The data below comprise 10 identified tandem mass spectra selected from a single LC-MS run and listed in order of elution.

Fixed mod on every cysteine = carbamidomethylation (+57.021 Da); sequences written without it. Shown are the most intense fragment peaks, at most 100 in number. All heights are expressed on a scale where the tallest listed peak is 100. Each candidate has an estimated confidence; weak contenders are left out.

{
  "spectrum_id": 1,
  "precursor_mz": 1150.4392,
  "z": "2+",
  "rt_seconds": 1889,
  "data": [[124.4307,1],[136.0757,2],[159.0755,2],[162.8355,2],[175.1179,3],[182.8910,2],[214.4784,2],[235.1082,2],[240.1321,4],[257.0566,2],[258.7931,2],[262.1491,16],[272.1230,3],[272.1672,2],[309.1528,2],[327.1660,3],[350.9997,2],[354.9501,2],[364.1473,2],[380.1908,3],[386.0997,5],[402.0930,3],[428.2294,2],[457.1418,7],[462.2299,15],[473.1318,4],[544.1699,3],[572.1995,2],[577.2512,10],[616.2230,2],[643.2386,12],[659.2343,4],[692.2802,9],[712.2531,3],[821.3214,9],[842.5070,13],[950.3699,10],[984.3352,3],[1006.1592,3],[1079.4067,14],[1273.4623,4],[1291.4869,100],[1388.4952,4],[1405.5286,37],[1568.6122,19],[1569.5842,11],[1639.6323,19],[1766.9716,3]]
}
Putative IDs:
1) [+43.0058]-ASVCAEAYNPDEEEDDAESR [highly likely]
PTMs: carbamylation on the N-terminus
Error: -7.8 ppm
Protein match: cAMP-dependent protein kinase type II-beta regulatory subunit (PRKAR2B, P31323)
Neutral mass: 2298.864 Da
Explained peaks: 175.12 y1 | 262.15 y2 | 462.23 y4 | 577.25 y5 | 692.28 y6 | 821.32 y7 | 950.37 y8 | 1079.41 y9 | 1291.49 y11 | 1405.53 y12 | 1568.61 y13 | 1639.63 y14 | 1273.46 y11-H2O | 1388.50 y12-NH3 | 643.24 b6-H2O | 235.11 internal-AY | 272.12 internal-AEA | 364.15 internal-EAY | 136.08 Imm-Y

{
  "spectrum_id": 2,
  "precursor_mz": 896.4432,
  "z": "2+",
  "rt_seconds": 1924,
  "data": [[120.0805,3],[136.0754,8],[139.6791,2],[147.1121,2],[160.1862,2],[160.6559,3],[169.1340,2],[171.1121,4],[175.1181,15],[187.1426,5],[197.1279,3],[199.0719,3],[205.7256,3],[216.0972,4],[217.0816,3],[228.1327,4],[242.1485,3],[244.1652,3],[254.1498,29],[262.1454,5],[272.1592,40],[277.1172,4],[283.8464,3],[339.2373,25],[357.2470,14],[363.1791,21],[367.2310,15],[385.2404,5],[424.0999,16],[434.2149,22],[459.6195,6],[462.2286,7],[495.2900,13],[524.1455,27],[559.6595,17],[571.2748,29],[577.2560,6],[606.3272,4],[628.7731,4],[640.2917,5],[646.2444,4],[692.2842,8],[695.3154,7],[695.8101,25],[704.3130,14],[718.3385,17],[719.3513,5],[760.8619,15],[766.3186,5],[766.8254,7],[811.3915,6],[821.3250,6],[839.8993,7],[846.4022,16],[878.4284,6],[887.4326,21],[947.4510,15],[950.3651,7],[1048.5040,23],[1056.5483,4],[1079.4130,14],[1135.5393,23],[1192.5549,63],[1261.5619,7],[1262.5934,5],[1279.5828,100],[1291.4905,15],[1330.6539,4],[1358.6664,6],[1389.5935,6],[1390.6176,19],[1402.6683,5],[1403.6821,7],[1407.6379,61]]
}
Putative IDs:
1) LGTIQSGSTTQFHAGMR [almost certain]
PTMs: none
Error: -0.8 ppm
Protein match: A-kinase anchor protein 9 (AKAP9, Q99996)
Neutral mass: 1790.872 Da
Explained peaks: 175.12 y1 | 363.18 y3 | 434.21 y4 | 571.27 y5 | 718.34 y6 | 846.40 y7 | 947.45 y8 | 1048.50 y9 | 1135.54 y10 | 1192.55 y11 | 1279.58 y12 | 640.29 y12(2+) | 1407.64 y13 | 704.31 y13(2+) | 760.86 y14(2+) | 811.39 y15(2+) | 839.90 y16(2+) | 171.11 b2 | 272.16 b3 | 385.24 b4 | 1358.67 b13 | 1261.56 y12-H2O | 1390.62 y13-NH3 | 695.32 y13-H2O(2+) | 695.81 y13-NH3(2+) | 254.15 b3-H2O | 367.23 b4-H2O | 495.29 b5-H2O | 244.17 a3 | 357.25 a4 | 887.43 precursor-H2O(2+) | 216.10 internal-QS | 242.15 internal-IQ | 120.08 Imm-F

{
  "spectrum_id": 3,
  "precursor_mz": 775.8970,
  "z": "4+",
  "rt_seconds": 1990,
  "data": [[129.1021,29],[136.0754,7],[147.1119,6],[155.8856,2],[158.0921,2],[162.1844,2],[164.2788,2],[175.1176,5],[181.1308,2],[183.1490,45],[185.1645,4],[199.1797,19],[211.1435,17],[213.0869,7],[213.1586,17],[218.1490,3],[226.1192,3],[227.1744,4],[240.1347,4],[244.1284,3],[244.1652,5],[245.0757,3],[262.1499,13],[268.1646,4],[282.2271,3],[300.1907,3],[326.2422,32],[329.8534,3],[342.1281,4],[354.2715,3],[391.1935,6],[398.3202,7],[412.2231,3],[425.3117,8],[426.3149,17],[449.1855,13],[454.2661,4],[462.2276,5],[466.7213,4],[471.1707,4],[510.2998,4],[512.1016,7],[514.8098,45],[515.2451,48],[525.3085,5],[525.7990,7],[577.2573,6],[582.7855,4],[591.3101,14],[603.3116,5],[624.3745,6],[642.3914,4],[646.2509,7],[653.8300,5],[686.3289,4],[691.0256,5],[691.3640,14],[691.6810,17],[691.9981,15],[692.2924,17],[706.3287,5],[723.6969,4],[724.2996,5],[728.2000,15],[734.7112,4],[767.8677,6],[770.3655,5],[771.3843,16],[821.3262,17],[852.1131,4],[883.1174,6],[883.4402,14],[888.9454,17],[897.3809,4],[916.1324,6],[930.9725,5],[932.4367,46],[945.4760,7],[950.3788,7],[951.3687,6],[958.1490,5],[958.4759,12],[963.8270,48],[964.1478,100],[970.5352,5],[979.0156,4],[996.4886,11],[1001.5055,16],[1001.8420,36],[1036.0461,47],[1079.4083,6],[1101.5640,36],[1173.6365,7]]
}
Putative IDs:
1) PLGSVNSDKPLTNPRPPSVGGPPEDSGASAAK at M+1 [highly likely]
PTMs: none
Protein match: PALM2-AKAP2 fusion protein (PALM2AKAP2, Q9Y2D5)
Neutral mass: 3099.559 Da (M+1 peak)
Explained peaks: 147.11 y1 | 218.15 y2 | 591.31 y7 | 706.33 y8 | 932.44 y10 | 466.72 y10(2+) | 515.25 y11(2+) | 888.95 y19(2+) | 996.49 y21(2+) | 1101.56 y23(2+) | 734.71 y23(3+) | 963.83 y30(3+) | 1001.51 y31(3+) | 211.14 b2 | 268.16 b3 | 454.27 b5 | 770.37 b8 | 979.02 b19(2+) | 1036.05 b21(2+) | 691.03 b21(3+) | 129.10 y1-H2O | 244.13 y6-NH3(2+) | 653.83 b13-NH3(2+) | 183.15 a2 | 771.38 precursor-NH3(4+) | 342.13 internal-PED | 691.36 b21(3+) isotope | 1001.84 y31(3+) isotope

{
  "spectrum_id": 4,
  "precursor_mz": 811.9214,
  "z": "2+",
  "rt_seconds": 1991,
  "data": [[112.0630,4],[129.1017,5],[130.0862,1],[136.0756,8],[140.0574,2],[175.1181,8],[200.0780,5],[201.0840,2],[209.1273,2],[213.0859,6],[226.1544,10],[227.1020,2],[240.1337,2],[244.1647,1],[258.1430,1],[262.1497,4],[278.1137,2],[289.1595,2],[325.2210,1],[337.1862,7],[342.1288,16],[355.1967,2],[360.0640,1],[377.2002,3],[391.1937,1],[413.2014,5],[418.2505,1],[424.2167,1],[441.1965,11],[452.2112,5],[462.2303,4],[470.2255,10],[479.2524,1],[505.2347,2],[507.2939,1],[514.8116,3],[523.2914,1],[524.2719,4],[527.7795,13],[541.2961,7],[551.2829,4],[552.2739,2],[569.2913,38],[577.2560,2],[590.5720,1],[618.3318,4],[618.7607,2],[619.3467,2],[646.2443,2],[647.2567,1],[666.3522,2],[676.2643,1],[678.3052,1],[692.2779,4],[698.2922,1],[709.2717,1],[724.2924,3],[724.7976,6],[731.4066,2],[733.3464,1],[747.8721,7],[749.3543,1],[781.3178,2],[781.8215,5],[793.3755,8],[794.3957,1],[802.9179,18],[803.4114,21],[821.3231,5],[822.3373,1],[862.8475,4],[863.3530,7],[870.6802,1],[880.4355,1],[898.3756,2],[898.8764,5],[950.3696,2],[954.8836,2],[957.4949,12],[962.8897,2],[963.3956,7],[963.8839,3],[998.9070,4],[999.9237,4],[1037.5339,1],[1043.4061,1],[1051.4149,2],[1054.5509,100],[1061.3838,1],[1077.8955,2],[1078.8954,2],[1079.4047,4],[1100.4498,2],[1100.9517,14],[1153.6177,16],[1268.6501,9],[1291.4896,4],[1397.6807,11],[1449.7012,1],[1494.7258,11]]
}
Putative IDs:
1) KPEDVPPEILSNER [almost certain]
PTMs: none
Error: -1.8 ppm
Protein match: A-kinase anchor protein 9 (AKAP9, Q99996)
Neutral mass: 1621.828 Da
Explained peaks: 175.12 y1 | 505.23 y4 | 731.41 y6 | 957.49 y8 | 479.25 y8(2+) | 1054.55 y9 | 527.78 y9(2+) | 1153.62 y10 | 1268.65 y11 | 1397.68 y12 | 1494.73 y13 | 747.87 y13(2+) | 226.15 b2 | 355.20 b3 | 470.23 b4 | 569.29 b5 | 666.35 b6 | 1037.53 y9-NH3 | 209.13 b2-NH3 | 337.19 b3-H2O | 452.21 b4-H2O | 551.28 b5-H2O | 541.30 a5 | 802.92 precursor-H2O(2+) | 803.41 precursor-NH3(2+) | 227.10 internal-PE | 342.13 internal-PED | 441.20 internal-PEDV

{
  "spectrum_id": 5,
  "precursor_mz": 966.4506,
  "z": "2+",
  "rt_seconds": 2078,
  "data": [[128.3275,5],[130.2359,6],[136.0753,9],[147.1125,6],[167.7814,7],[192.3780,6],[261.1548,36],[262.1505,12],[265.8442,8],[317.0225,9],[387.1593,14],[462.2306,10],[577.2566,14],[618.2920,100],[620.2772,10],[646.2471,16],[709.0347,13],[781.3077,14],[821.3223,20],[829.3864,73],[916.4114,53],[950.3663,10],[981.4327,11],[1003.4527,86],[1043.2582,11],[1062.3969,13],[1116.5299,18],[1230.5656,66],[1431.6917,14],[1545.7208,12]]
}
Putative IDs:
1) NGNTNSLNLSSPNPMENK at M+1 [highly likely]
PTMs: none
Protein match: Trinucleotide repeat-containing gene 6B protein (TNRC6B, Q9UPQ9)
Neutral mass: 1930.887 Da (M+1 peak)
Explained peaks: 147.11 y1 | 261.15 y2 | 618.29 y5 | 829.39 y7 | 916.41 y8 | 1003.45 y9 | 1116.53 y10 | 1230.57 y11 | 387.16 b4

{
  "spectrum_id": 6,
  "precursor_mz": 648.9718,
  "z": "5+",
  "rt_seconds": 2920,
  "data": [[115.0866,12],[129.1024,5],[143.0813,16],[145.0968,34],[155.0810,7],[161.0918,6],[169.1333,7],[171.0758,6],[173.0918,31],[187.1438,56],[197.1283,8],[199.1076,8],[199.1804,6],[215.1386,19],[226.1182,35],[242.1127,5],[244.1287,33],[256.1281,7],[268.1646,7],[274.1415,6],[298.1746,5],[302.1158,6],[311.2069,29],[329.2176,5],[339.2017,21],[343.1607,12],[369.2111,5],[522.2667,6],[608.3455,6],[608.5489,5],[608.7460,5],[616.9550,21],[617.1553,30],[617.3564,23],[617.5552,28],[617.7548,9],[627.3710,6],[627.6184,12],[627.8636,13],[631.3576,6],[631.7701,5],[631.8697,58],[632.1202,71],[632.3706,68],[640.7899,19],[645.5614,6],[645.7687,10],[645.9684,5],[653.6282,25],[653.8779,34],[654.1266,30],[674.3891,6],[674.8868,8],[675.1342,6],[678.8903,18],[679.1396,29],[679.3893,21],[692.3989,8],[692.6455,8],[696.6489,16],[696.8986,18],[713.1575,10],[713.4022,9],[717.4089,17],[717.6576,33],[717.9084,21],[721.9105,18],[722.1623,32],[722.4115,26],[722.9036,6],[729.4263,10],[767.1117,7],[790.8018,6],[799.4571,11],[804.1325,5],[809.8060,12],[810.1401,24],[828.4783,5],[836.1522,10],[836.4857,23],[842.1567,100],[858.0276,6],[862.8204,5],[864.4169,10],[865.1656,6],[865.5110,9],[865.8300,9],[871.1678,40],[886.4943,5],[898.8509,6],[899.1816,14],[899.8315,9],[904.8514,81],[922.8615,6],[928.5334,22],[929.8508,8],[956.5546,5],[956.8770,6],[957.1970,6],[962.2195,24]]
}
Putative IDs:
1) AATITATSPGALWGLDRVTFRRIIVKNNAK [highly likely]
PTMs: none
Error: -0.9 ppm
Protein match: cAMP-dependent protein kinase type II-beta regulatory subunit (PRKAR2B, P31323)
Neutral mass: 3239.823 Da
Explained peaks: 858.03 y14(2+) | 729.43 y18(3+) | 790.80 y20(3+) | 809.81 y21(3+) | 842.16 y22(3+) | 871.17 y23(3+) | 904.85 y24(3+) | 928.53 y25(3+) | 962.22 y26(3+) | 143.08 b2 | 244.13 b3 | 129.10 y1-H2O | 226.12 b3-H2O | 339.20 b4-H2O | 115.09 a2 | 645.56 precursor-NH3(5+) | 242.11 internal-SPG | 256.13 internal-TAT-H2O | 274.14 internal-TAT | 343.16 internal-TSPG | 810.14 y21(3+) isotope

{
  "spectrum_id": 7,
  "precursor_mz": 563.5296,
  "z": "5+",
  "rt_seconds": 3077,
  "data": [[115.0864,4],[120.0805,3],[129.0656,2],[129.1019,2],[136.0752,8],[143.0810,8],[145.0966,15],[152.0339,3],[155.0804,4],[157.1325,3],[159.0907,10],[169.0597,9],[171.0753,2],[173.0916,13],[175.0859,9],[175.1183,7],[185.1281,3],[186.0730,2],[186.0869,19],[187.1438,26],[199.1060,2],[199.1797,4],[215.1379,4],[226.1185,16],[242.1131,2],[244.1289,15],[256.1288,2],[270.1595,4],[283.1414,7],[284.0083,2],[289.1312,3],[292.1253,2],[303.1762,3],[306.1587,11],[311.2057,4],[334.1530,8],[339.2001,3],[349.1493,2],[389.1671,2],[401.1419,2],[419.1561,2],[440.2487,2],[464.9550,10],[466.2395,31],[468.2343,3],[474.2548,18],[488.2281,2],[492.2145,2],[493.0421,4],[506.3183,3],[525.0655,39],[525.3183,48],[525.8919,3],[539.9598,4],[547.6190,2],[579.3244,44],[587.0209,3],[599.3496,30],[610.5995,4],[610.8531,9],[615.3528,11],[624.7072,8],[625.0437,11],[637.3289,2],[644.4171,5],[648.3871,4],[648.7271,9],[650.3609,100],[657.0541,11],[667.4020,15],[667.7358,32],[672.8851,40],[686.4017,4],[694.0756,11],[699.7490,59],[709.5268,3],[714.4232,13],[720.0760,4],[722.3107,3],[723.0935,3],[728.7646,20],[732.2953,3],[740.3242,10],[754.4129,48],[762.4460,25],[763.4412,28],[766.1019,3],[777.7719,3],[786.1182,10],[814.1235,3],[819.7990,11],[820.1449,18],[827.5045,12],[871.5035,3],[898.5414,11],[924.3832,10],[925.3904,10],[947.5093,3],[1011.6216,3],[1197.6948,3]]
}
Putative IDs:
1) AATITATSPGALWGLDRVTFRRIIVK [almost certain]
PTMs: none
Error: +1.4 ppm
Protein match: cAMP-dependent protein kinase type II-beta regulatory subunit (PRKAR2B, P31323)
Neutral mass: 2812.612 Da
Explained peaks: 311.21 y7(3+) | 644.42 y10(2+) | 587.02 y14(3+) | 624.71 y15(3+) | 648.39 y16(3+) | 667.40 y17(3+) | 699.75 y18(3+) | 728.76 y19(3+) | 762.45 y20(3+) | 786.12 y21(3+) | 819.80 y22(3+) | 143.08 b2 | 244.13 b3 | 129.10 y1-H2O | 871.50 y14-NH3(2+) | 226.12 b3-H2O | 339.20 b4-H2O | 440.25 b5-H2O | 115.09 a2 | 242.11 internal-SPG | 120.08 Imm-F | 159.09 Imm-W | 625.04 y15(3+) isotope | 667.74 y17(3+) isotope

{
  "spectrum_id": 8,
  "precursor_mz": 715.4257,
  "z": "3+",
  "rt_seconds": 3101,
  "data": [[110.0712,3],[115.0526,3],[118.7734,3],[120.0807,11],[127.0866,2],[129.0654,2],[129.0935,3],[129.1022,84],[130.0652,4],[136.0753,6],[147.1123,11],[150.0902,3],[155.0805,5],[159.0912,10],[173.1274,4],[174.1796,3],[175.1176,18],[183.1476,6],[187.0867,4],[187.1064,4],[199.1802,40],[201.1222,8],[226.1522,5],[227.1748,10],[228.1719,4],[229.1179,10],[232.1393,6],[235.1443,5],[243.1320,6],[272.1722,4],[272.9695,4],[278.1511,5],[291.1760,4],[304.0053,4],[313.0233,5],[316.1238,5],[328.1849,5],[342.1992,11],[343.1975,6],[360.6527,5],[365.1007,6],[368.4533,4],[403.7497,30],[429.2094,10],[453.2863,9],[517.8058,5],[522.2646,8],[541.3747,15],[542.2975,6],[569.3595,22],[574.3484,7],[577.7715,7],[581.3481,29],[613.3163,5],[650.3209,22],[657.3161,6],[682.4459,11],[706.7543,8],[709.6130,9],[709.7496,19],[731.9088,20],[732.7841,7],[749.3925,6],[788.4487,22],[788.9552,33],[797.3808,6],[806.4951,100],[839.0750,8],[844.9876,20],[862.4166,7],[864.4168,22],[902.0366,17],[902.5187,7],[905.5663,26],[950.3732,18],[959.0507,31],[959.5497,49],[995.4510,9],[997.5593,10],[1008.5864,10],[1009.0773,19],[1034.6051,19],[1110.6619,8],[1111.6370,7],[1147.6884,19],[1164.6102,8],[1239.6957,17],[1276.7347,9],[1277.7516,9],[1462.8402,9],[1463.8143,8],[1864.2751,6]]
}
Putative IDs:
1) KVDLIIWEIEVPKHLVGR [almost certain]
PTMs: none
Error: +1.6 ppm
Protein match: A-kinase anchor protein 1, mitochondrial (AKAP1, Q92667)
Neutral mass: 2143.255 Da
Explained peaks: 175.12 y1 | 232.14 y2 | 581.35 y5 | 291.18 y5(2+) | 806.50 y7 | 403.75 y7(2+) | 905.57 y8 | 453.29 y8(2+) | 1034.61 y9 | 517.81 y9(2+) | 1147.69 y10 | 574.35 y10(2+) | 1276.73 y11 | 731.91 y12(2+) | 788.45 y13(2+) | 844.99 y14(2+) | 959.05 y16(2+) | 1008.59 y17(2+) | 228.17 b2 | 343.20 b3 | 569.36 b5 | 682.45 b6 | 997.56 b8 | 1110.66 b9 | 1239.70 b10 | 709.75 precursor-NH3(3+) | 199.18 internal-LI-CO | 201.12 internal-DL-CO | 226.15 internal-PK | 227.17 internal-LI | 229.12 internal-DL | 243.13 internal-EI | 328.18 internal-VDL | 342.20 internal-DLI | 429.21 internal-IWE | 542.30 internal-IIWE | 110.07 Imm-H | 159.09 Imm-W | 788.96 y13(2+) isotope | 959.55 y16(2+) isotope

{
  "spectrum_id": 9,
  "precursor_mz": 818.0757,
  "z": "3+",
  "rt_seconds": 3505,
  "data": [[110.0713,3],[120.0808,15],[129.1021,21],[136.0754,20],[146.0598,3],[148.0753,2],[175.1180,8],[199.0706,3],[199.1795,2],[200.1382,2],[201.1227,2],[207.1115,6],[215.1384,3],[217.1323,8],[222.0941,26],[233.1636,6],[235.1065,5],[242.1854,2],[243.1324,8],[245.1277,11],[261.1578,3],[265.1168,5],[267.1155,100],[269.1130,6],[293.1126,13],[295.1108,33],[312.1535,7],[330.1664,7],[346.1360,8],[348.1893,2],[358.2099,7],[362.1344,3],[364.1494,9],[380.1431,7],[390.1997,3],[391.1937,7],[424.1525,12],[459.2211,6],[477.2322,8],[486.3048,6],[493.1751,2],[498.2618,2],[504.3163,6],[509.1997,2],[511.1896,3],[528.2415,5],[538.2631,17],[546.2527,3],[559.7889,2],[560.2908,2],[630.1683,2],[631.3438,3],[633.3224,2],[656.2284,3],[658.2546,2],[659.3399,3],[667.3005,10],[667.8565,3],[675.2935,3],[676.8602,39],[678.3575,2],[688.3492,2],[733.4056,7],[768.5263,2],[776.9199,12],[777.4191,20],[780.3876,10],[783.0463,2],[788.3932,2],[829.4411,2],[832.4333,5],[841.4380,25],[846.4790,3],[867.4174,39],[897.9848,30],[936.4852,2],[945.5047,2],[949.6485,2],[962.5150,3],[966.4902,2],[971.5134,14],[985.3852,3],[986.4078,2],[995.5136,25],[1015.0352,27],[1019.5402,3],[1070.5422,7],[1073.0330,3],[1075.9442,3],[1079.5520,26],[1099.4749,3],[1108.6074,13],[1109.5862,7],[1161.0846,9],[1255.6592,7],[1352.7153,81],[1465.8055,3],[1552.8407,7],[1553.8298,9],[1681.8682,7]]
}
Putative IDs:
1) MYESFIESLPFLKSLEFSER [almost certain]
PTMs: none
Error: +0.8 ppm
Protein match: cAMP-dependent protein kinase type II-beta regulatory subunit (PRKAR2B, P31323)
Neutral mass: 2451.205 Da
Explained peaks: 175.12 y1 | 391.19 y3 | 538.26 y4 | 667.30 y5 | 780.39 y6 | 867.42 y7 | 995.51 y8 | 498.26 y8(2+) | 1108.61 y9 | 1255.66 y10 | 1352.72 y11 | 676.86 y11(2+) | 1465.81 y12 | 733.41 y12(2+) | 1552.84 y13 | 776.92 y13(2+) | 1681.87 y14 | 841.44 y14(2+) | 897.98 y15(2+) | 971.51 y16(2+) | 1015.04 y17(2+) | 1079.55 y18(2+) | 1161.08 y19(2+) | 295.11 b2 | 424.15 b3 | 511.19 b4 | 658.25 b5 | 667.86 y11-H2O(2+) | 832.43 y14-H2O(2+) | 962.52 y16-H2O(2+) | 1070.54 y18-H2O(2+) | 493.18 b4-H2O | 267.12 a2 | 201.12 internal-SL | 207.11 internal-SF-CO | 215.14 internal-IE-CO | 217.13 internal-PF-CO | 233.16 internal-FI-CO | 235.11 internal-SF | 242.19 internal-LK | 243.13 internal-IE | 245.13 internal-PF | 261.16 internal-FI | 265.12 internal-YE-CO | 293.11 internal-YE | 312.15 internal-IES-H2O | 330.17 internal-IES | 346.14 internal-ESF-H2O | 348.19 internal-SFI | 358.21 internal-LPF | 362.13 internal-YES-H2O | 364.15 internal-ESF | 380.14 internal-YES | 390.20 internal-FIE | 477.23 internal-ESFI | 486.30 internal-PFLK | 120.08 Imm-F | 136.08 Imm-Y | 777.42 y13(2+) isotope

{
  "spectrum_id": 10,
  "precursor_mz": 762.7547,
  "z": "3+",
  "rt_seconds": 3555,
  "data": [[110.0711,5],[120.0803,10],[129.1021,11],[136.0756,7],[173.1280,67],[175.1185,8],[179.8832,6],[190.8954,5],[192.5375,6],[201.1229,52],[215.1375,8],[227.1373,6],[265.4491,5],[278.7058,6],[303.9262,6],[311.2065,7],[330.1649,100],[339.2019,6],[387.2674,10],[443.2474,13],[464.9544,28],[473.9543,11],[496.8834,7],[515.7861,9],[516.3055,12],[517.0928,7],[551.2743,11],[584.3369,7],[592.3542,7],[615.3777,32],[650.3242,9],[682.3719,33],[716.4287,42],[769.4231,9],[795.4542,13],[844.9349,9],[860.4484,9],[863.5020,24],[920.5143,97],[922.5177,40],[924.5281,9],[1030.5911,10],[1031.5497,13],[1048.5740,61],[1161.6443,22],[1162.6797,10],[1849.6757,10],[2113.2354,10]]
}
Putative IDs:
1) SIEIPAGLTELLQGFTVEVLR at M+1 [highly likely]
PTMs: none
Protein match: cAMP-dependent protein kinase type II-beta regulatory subunit (PRKAR2B, P31323)
Neutral mass: 2285.242 Da (M+1 peak)
Explained peaks: 175.12 y1 | 387.27 y3 | 516.31 y4 | 615.38 y5 | 716.43 y6 | 863.50 y7 | 920.51 y8 | 1048.57 y9 | 1161.64 y10 | 201.12 b2 | 330.16 b3 | 443.25 b4 | 1031.55 y9-NH3 | 515.79 y9-H2O(2+) | 173.13 a2 | 215.14 internal-LT | 339.20 internal-IPAG | 120.08 Imm-F

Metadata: Taxonomy: Homo sapiens. Peptides were generated by digestion with trypsin. Note that fragmentation was by HCD.